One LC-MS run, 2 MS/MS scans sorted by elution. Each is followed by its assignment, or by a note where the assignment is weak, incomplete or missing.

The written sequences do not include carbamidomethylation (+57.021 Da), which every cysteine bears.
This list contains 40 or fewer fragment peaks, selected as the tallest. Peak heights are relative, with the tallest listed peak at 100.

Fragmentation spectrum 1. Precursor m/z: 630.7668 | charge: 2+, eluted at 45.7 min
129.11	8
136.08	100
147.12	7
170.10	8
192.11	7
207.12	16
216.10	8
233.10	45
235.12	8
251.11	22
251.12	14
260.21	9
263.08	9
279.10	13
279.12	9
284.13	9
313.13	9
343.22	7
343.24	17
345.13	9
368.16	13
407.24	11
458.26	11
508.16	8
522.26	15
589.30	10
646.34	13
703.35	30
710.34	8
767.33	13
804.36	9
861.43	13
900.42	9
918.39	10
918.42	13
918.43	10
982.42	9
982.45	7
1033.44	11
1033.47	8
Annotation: no ion series assigned
Leading candidate: none found

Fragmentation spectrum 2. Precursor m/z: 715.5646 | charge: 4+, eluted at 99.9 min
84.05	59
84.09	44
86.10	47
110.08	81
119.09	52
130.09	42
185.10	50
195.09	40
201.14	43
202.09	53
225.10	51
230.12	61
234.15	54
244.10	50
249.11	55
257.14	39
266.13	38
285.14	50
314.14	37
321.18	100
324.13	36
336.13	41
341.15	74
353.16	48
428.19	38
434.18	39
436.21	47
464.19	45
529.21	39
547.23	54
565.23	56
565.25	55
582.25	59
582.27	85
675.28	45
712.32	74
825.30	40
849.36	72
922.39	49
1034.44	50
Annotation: no ion series assigned
Leading candidate: none found

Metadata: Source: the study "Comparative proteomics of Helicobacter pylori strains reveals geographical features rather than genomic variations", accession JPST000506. Digestion of the proteins employed trypsin.